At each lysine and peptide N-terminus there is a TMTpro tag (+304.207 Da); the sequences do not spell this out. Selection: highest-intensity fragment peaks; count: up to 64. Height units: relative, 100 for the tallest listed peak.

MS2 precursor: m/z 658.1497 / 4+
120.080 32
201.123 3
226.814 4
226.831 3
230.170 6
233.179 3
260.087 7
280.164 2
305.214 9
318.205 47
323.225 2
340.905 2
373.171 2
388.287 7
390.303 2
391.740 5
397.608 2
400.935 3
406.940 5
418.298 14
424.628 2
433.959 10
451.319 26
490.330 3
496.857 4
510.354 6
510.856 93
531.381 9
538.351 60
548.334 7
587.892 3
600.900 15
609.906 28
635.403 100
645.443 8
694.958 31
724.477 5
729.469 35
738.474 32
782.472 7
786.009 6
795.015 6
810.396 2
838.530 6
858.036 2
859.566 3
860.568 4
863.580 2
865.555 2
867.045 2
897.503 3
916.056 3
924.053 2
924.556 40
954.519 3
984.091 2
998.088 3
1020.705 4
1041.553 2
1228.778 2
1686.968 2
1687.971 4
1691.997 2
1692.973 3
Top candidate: LIGKPTVASLSGDFPSK - high
Mods: only the fixed ones | Error: +0.9 ppm | Intensity explained: 84% | Bonds covered: 13 of 16 | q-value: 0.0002 | Species: Bdellovibrio bacteriovorus | Precursor neutral mass: 2628.570 Da | Stretches of unproven order: G3-K4, P5-T6, V7-A8
Fragment ions:
120.080 → F immonium
201.123 → TV internal
260.087 → SGD internal
305.214 → whole tag
318.205 → y3++
373.171 → LSGD internal
390.303 → a1+
391.740 → y4++
418.298 → b1+
451.319 → y1+
490.330 → GK internal
510.856 → b4++
531.381 → b2+
538.351 → y2+
600.900 → b6-H2O++
609.906 → b6++
635.403 → y3+
694.958 → b8++
729.469 → b9-H2O++
738.474 → b9++
782.472 → y4+
786.009 → b10-H2O++
795.015 → b10++
838.530 → b11++
858.036 → b12-H2O++
867.045 → b12++
897.503 → y5+
924.556 → b13++
954.519 → y6+
998.088 → b14++
1020.705 → b4+
1041.553 → y7+

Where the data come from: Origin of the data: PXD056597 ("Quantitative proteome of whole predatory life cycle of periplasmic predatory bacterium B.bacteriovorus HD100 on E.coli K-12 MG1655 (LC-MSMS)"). organism=Bdellovibrio bacteriovorus HD100. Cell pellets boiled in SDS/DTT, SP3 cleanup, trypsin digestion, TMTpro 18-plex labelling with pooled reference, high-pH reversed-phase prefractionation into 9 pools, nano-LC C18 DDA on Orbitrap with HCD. Enzyme used for proteolysis: trypsin. Spectra from Orbitrap Fusion Lumos.